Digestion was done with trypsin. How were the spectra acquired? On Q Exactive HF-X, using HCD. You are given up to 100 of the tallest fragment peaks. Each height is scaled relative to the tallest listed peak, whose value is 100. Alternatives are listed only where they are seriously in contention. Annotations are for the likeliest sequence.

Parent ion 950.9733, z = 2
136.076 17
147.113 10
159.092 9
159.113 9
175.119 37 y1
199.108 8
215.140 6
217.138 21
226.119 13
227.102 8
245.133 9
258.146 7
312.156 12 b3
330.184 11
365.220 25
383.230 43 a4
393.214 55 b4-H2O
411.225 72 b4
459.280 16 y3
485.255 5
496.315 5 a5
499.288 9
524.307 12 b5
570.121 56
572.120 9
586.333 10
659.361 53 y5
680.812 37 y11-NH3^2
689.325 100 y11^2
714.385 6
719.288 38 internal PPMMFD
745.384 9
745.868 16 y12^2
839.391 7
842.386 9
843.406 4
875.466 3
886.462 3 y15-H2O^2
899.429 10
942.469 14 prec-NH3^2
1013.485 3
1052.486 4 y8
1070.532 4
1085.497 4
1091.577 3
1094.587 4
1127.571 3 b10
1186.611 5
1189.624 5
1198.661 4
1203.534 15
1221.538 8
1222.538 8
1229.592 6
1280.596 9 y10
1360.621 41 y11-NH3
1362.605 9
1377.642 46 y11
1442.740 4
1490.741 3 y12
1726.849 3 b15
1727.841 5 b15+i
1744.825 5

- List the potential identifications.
  (-17.03)-QLSVIPPMMFDAEQRR, probability 99%

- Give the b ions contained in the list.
  b3, b4, b5, b10 and b15.

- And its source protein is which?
  Nuclear receptor corepressor 1 (Ncor1, Q60974), residues 399 to 414.

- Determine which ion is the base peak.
  m/z 689.325, ion y11^2, the last 11 residues (PPMMFDAEQRR), charge 2+.